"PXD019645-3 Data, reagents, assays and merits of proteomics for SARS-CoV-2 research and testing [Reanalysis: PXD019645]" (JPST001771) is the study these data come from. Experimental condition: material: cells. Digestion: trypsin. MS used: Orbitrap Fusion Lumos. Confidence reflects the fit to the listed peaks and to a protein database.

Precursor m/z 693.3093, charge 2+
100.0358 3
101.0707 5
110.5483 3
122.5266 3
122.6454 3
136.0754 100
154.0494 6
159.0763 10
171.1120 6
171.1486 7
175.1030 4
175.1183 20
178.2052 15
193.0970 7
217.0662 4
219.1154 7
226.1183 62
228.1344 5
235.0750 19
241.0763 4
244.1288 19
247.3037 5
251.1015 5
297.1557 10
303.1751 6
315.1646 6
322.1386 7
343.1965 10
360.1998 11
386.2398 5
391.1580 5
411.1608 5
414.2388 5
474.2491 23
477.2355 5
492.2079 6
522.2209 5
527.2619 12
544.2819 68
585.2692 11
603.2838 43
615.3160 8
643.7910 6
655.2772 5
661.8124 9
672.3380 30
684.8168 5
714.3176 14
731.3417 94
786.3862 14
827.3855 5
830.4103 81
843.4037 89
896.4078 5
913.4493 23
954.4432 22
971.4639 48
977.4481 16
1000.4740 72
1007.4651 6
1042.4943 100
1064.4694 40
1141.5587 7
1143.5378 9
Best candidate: TGYSM[Oxidation]VQENGQR [99%]
Mods: oxidation on M5 | Calculated mass: 1384.6041 Da | Intensity explained: 47% | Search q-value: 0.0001
Assigned peaks: 136.08 = imm. Y, 731.34 = y6, 830.41 = y7, 1000.47 = y9-CH4SO, 603.28 = y5, 1064.47 = y9, 474.25 = y4, 913.45 = y8-CH4SO, 175.12 = y1, 977.45 = y8, 714.32 = y6-NH3, 360.20 = y3, 585.27 = y5-H2O, 159.08 = b2, 322.14 = b3, 492.21 = b5-CH4SO, 303.18 = y2, 655.28 = b6, 391.16 = b4-H2O, 101.07 = imm. Q